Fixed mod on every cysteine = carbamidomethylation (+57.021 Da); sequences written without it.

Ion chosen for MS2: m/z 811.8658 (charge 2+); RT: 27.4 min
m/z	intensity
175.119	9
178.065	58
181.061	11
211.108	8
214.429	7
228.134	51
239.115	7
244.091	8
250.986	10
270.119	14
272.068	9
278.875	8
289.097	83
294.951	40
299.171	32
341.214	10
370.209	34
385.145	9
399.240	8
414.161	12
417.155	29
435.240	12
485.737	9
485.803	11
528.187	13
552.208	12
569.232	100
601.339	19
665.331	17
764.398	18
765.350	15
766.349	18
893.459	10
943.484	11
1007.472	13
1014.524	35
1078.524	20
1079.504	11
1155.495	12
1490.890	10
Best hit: CQQQANEVTEIM[Oxidation]R
ID confidence: secure
Calculated mass: 1621.7188 Da | Error: -1.1 ppm | Matched intensity: 31% | From protein: Vesicle-associated membrane protein 5 (VAMP5, O95183) | Position in protein: 9-21 | Organism: Homo sapiens | Observed mass: 1621.717 Da | Stretches of unproven order: C1-Q2, A5-E7, T9-E10, I11-M12
Fragment annotation: 175.119 [y1], 272.068 [b2-NH3], 289.097 [b2], 417.155 [b3], 435.240 [y3], 528.187 [b4-NH3], 665.331 [y5], 764.398 [y6], 943.484 [y8-CH4SO], 1014.524 [y9-CH4SO], 1078.524 [y9]
Another precursor seems to contribute: VQAAVGTSAAPVPSDNH [z=2] - 228.134 [b2], 270.119 [y2], 299.171 [b3], 370.209 [b4], 385.145 [y3], 569.232 [y5], 765.350 [y7]

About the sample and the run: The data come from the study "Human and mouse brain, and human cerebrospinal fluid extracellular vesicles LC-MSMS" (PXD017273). The study covers Homo sapiens and Mus musculus. CSF EVs isolated with MagCapture Exosome Isolation Kit PS; short SDS-PAGE run, in-gel trypsin digestion; NanoAcquity nanoLC on Magic C18AQ, 60 min gradient; Q Exactive positive ESI, top-10 DDA HCD. Conditions of this sample: material: cerebrospinal fluid extracellular vesicles; extract: phosphatidylserine affinity capture (MagCapture), in-gel digestion. Protease for the digest: trypsin. Precursors were fragmented using HCD; instrument: Q Exactive HF.